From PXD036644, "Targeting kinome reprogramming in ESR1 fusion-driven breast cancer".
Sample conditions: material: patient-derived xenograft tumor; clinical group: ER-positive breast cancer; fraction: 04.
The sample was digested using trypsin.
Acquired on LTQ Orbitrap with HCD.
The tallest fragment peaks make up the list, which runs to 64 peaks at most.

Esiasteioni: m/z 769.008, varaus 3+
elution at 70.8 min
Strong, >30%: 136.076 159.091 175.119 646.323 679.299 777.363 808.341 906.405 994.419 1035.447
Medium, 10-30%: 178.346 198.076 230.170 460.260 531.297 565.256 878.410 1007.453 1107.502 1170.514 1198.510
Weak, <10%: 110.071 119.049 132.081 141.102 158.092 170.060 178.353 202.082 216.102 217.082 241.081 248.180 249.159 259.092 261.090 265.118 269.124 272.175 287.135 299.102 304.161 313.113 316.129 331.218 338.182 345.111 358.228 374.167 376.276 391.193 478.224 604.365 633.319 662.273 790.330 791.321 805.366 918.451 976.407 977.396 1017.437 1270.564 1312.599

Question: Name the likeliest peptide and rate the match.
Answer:
1. [+229.1629]-TEADMEEYIWENSSSER	firm, 99%

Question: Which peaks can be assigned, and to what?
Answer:
b4 646.323
b7 1035.447
immonium Y 136.076
b6 906.405
y8 994.419
immonium W 159.091
b5 777.363
y7 808.341
y6 679.299
y1 175.119
cleaved tag 230.170
b8 1198.510
a7 1007.453
b2 460.260
y9 1107.502
a6 878.410
b3 531.297
y5 565.256
a8 1170.514
y8-NH3 977.396
y6-NH3 662.273
internal EE 259.092
y7-H2O 790.330
y4 478.224
y1-NH3 158.092
y3 391.193
internal WE 316.129
y7-NH3 791.321
y3-NH3 374.167
internal EE-H2O 241.081
y8-H2O 976.407
b1 331.218
y2 304.161
internal SE 217.082
y2-NH3 287.135
y10 1270.564
internal ME 261.090
b7-H2O 1017.437
internal NS 202.082

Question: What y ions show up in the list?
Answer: y1, y2, y3, y4, y5, y6, y7, y8, y9 and y10.

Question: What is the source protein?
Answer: Small ribosomal subunit protein mS35 (MRPS35, P82673, Homo sapiens), residues 244 to 260.